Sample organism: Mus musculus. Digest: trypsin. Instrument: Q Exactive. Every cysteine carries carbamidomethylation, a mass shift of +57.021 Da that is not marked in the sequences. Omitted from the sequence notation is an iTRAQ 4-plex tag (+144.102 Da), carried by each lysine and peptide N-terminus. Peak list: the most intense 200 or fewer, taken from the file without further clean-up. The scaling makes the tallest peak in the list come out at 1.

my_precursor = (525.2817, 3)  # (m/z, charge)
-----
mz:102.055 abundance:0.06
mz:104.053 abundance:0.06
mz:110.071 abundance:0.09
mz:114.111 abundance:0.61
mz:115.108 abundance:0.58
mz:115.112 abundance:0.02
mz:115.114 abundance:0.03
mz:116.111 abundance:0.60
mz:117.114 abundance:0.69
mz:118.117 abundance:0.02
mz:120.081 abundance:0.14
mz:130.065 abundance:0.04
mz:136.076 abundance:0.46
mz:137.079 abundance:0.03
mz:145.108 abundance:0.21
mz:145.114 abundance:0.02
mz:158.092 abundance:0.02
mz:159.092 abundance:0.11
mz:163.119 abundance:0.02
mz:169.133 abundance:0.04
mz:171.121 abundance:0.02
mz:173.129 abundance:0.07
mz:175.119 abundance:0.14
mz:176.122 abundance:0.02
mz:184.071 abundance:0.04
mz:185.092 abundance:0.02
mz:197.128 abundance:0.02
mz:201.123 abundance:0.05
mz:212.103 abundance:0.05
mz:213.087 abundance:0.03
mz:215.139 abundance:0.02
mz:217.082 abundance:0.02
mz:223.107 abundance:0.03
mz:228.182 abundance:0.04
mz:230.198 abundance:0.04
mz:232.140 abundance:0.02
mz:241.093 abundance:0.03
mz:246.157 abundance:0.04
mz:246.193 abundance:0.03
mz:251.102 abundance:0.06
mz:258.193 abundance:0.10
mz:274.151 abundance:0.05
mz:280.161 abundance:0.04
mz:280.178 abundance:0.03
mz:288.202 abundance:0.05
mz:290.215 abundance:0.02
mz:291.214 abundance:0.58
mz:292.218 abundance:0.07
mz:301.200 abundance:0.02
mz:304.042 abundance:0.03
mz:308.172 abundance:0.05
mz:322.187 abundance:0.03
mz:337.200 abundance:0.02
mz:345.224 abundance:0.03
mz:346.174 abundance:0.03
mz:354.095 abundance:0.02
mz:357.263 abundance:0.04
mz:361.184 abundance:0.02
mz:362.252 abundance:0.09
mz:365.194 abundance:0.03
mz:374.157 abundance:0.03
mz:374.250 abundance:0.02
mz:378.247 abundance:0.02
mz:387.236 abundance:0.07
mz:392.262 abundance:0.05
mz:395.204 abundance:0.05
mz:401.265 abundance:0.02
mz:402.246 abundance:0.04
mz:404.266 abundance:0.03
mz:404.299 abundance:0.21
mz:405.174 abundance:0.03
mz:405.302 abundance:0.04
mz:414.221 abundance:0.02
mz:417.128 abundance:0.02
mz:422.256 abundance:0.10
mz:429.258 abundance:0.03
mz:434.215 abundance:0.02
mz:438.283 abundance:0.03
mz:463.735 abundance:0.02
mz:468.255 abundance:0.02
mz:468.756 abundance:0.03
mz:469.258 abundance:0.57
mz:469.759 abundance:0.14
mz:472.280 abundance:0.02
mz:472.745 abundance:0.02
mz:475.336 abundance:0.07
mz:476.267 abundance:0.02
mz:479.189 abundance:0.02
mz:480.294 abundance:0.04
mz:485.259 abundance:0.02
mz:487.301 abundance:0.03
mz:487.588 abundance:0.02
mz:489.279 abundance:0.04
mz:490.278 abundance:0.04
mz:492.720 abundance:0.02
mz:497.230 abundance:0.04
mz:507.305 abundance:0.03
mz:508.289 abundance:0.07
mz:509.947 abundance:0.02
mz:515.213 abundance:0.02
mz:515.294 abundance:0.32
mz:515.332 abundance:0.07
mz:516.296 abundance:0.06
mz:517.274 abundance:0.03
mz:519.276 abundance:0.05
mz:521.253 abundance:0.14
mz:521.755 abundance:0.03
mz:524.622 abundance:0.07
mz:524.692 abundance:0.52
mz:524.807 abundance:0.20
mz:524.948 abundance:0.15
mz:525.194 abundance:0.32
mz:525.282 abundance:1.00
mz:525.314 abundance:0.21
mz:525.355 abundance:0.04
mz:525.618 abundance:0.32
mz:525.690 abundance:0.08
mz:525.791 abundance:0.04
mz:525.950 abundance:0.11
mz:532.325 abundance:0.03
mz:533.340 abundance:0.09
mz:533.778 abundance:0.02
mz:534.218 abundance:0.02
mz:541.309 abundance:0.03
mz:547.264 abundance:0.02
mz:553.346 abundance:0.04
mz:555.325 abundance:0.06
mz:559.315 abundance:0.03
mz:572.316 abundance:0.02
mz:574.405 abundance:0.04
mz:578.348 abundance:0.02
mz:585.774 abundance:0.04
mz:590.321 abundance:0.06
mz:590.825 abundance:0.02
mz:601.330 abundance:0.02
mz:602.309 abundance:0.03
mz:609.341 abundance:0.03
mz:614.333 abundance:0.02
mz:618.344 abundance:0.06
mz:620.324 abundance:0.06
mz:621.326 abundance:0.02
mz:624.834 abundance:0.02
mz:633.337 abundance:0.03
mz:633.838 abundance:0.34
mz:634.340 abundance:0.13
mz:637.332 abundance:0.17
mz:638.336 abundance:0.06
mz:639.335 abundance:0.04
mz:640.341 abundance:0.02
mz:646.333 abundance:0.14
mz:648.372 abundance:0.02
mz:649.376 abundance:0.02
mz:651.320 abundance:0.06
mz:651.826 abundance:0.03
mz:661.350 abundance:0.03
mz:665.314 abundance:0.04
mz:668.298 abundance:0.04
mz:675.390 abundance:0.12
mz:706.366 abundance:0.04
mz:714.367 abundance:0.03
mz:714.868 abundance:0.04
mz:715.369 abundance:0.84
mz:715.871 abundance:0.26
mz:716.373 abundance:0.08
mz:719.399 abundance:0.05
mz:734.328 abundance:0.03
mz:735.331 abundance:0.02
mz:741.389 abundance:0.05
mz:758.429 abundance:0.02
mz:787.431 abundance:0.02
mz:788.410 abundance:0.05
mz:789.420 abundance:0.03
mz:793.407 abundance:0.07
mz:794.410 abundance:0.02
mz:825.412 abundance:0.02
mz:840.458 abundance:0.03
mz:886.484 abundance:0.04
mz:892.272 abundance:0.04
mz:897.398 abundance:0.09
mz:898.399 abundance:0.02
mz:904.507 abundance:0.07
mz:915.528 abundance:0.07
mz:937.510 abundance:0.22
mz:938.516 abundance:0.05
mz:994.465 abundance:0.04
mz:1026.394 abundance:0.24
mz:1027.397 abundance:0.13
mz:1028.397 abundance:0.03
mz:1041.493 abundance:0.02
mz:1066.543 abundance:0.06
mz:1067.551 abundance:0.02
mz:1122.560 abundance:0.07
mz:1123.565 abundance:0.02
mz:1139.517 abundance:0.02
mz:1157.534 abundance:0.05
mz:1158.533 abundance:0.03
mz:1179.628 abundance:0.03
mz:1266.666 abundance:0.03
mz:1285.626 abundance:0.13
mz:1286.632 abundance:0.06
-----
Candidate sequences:
1. YSLEPVADELK + a sodium ion in place of a proton (+21.982 Da) (site open) - highly likely, 90%
From protein: Phosphoglycerate kinase 2 (Pgk2, P09041)
Protein positions: 76-86
Observed mass: 1572.823 Da
Ion assignments: 291.214 [y1] | 404.299 [y2] | 533.340 [y3] | 741.389 [y5] | 840.458 [y6] | 937.510 [y7] | 469.258 [y7^2] | 1066.543 [y8] | 533.778 [y8^2] | 1179.628 [y9] | 590.321 [y9^2] | 1266.666 [y10] | 633.838 [y10^2] | 308.172 [b1] | 395.204 [b2] | 508.289 [b3] | 637.332 [b4] | 1041.493 [b8] | 515.332 [y3-H2O] | 624.834 [y10-H2O^2] | 886.484 [b7-H2O] | 280.178 [a1] | 480.294 [a3] | 609.341 [a4] | 519.276 [p-H2O^3] | 525.282 [p^3] | 405.174 [int. PVAD(na)] | 534.218 [int. PVAD(na)E] | 102.055 [immonium E] | 136.076 [immonium Y] | 145.108 [whole tag] | 114.111 [tag reporter] | 115.108 [tag reporter] | 115.112 [tag reporter] | 115.114 [tag reporter] | 116.111 [tag reporter] | 117.114 [tag reporter] | 118.117 [tag reporter iso1] | 137.079 [immonium Y iso1] | 292.218 [y1 iso1] | 405.302 [y2 iso1] | 469.759 [y7^2 iso1] | 525.618 [p^3 iso1] | 525.950 [p^3 iso2] | 590.825 [y9^2 iso1] | 634.340 [y10^2 iso1] | 638.336 [b4 iso1] | 639.335 [b4 iso2] | 640.341 [b4 iso3] | 938.516 [y7 iso1] | 1067.551 [y8 iso1]